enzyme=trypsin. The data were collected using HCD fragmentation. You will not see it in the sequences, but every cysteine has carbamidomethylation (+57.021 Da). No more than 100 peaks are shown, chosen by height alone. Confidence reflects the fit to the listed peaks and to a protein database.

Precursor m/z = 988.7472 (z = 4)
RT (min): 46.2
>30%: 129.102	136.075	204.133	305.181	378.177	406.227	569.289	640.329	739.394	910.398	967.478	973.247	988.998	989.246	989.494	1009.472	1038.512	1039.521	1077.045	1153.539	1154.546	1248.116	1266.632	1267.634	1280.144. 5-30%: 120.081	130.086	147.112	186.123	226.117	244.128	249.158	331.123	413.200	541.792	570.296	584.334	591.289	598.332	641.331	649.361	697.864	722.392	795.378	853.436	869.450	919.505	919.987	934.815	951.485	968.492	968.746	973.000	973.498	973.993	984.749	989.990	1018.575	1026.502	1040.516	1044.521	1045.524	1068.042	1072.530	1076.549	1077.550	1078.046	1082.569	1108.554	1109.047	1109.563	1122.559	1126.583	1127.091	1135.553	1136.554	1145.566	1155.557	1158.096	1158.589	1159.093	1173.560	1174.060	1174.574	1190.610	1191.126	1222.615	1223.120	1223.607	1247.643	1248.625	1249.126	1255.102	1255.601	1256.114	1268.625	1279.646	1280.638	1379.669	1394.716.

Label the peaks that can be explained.
y1	147.11
y2	204.13
y3	305.18
y4	406.23
y5	569.29
y6	640.33
y7	739.39
y8	853.44
y9	967.48
y10	1038.51
y11	1153.54
y12	1266.63
y13	1394.72
y13^2	697.86
y21^2	1173.56
y22^2	1255.10
b8	919.51
b9	1082.57
b9^2	541.79
b10^2	598.33
b12^2	722.39
b16^2	951.49
b17^2	1044.52
b18^2	1108.55
b19^2	1158.10
b21^2	1279.65
y1-18	129.10
y1-17	130.09
y2-18	186.12
b5-18	584.33
b9-64	1018.58
internal DK	244.13
Imm-F	120.08
Imm-Y	136.08
y5 isotope	570.30
y6 isotope	641.33
y10 isotope	1039.52
y10 2nd isotope	1040.52
b18^2 isotope	1109.05
y11 isotope	1154.55
y11 2nd isotope	1155.56
b19^2 isotope	1158.59
b19^2 2nd isotope	1159.09
y21^2 isotope	1174.06
y22^2 isotope	1255.60
y12 isotope	1267.63
b21^2 isotope	1280.14
b21^2 2nd isotope	1280.64

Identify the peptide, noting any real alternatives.
LGKRM[Oxidation]GFLYLTFYGHTWQVQDKIDANNVAYTTGK
Probability correct: 99%

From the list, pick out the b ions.
b8, b9, b10, b12, b16, b17, b18, b19 and b21.

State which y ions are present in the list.
y1, y2, y3, y4, y5, y6, y7, y8, y9, y10, y11, y12, y13, y21 and y22.

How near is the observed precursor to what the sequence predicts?
Theory gives m/z 988.7517; the error is then -4.6 ppm.

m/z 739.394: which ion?
That peak, m/z 739.394, is y7: the last 7 residues (VAYTTGK), charge 1+.